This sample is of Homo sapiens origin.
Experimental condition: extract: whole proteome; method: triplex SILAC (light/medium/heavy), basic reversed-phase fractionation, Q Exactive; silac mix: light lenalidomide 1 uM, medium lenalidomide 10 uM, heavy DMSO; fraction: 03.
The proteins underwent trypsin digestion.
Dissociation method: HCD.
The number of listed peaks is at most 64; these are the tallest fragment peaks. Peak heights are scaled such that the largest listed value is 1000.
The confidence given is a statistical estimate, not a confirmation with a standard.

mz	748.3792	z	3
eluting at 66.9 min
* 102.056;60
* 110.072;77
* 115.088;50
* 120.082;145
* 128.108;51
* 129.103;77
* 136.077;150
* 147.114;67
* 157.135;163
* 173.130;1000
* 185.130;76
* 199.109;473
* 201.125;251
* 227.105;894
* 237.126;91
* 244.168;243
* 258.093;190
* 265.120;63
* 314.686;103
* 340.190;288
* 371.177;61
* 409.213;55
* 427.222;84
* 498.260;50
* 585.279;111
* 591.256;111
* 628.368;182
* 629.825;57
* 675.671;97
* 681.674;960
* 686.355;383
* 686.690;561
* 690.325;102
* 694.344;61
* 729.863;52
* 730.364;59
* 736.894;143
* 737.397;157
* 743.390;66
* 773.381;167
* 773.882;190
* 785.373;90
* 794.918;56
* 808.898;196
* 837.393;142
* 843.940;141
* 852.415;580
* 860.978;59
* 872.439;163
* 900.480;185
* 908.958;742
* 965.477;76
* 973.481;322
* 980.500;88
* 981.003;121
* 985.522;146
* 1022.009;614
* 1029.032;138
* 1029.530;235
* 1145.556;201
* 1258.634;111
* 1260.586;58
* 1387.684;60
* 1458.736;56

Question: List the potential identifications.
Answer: SLPELSASAELC(cam)IEDRPMPK
Match confidence: 99%
Also possible: none in contention

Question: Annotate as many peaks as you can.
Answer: 102.056 E immonium; 129.103 y1-H2O; 147.114 y1; 173.130 a2; 199.109 int(PE-CO); 201.125 b2; 227.105 int(PE); 244.168 y2; 314.686 y5(2+); 340.190 int(LPE); 409.213 b4-H2O; 427.222 b4; 498.260 int(PELSA); 628.368 y5; 629.825 y10(2+); 681.674 y18(3+); 694.344 y11(2+); 729.863 y12(2+); 730.364 y12(2+) isotope; 743.390 y6; 773.381 y13(2+); 773.882 y13(2+) isotope; 808.898 y14(2+); 852.415 y15(2+); 872.439 y7; 908.958 y16(2+); 973.481 y17(2+); 985.522 y8; 1022.009 y18(2+); 1145.556 y9; 1258.634 y10; 1387.684 y11